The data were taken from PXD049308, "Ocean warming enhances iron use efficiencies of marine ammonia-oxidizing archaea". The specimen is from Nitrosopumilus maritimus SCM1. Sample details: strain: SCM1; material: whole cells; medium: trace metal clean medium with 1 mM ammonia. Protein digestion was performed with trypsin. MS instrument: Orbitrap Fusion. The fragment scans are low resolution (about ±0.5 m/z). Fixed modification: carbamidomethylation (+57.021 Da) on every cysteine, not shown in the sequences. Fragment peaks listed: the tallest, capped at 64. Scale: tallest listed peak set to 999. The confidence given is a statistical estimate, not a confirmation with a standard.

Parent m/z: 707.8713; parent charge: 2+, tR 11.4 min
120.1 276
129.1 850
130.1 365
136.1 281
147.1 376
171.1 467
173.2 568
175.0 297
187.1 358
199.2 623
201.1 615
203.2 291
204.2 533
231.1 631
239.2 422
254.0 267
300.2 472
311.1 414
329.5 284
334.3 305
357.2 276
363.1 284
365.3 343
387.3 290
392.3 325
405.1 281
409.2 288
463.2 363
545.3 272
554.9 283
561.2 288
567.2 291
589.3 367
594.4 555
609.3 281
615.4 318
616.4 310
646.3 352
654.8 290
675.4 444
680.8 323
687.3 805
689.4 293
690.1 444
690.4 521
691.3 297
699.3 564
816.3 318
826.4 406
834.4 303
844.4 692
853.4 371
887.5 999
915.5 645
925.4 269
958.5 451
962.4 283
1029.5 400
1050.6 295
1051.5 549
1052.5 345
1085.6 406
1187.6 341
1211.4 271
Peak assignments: y1 +R = 175.0; y5 = 615.4; y7 +TQ = 844.4; y8 +A = 915.5; y10 +GL = 1085.6; b2 +TV = 201.1; b4 +EG = 387.3; b10 = 1029.5; a2 = 173.2
Peptide: TVEGLATQTQNPR
Confidence in the match: 99%
Other contenders: -
Modified residues: none; Molecular formula: C58H99N19O22; Calculated monoisotopic mass: 1413.7212 Da; Precursor error: +4.8 ppm; Share of listed intensity explained: 16%; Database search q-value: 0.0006; Protein's organism: Nitrosopumilus maritimus; Observed mass: 1413.728 Da